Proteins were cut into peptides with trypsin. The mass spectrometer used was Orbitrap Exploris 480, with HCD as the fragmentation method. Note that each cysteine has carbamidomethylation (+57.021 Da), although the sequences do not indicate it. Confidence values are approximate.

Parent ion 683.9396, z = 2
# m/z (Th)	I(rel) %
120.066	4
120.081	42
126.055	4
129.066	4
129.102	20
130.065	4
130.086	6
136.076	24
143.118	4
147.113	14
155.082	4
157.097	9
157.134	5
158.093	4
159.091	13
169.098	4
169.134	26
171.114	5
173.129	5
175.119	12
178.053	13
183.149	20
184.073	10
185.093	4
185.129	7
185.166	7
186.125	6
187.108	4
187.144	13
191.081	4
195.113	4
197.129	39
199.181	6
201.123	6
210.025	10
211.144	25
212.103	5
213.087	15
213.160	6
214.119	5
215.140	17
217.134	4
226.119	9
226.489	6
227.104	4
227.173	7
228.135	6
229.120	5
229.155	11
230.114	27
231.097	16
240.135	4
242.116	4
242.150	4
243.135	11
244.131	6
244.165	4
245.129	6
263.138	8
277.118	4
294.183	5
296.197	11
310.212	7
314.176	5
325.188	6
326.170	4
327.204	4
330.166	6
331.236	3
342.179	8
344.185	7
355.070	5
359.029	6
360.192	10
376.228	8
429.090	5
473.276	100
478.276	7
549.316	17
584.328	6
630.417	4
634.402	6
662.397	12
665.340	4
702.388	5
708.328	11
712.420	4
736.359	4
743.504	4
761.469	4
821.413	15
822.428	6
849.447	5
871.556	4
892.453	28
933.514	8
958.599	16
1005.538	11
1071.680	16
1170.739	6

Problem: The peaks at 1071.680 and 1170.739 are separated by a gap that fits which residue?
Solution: A residue mass of 99.068, that of valine (V), matches the observed gap of 99.059.

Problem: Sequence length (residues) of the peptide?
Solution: The peptide is 13 residues long.

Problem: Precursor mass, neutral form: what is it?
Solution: Taking the proton mass 1.00728 off the m/z and then multiplying by 2 gives 1365.865 Da.

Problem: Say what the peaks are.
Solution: 197.129 (b2); 169.134 (a2); 129.102 (y1-H2O); 958.599 (y9); 1071.680 (y10); 147.113 (y1); 296.197 (b3); 1170.739 (y11); 130.086 (y1-NH3); 634.402 (y12++); 871.556 (y8); 630.417 (y6); 743.504 (y7); 331.236 (y3)

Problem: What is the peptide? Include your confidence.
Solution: VPVISQIVSLAIK, probability 99%

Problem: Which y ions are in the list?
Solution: y1, y3, y6, y7, y8, y9, y10, y11 and y12.

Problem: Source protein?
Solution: AP-3 complex subunit beta (APL6, A0ABP0B1L7, Sporothrix eucalyptigena), residues 138 to 150.

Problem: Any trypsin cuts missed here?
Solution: None present.

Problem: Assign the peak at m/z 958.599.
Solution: m/z 958.599 is assigned as y9, that is, the last 9 residues (SQIVSLAIK), charge 1+.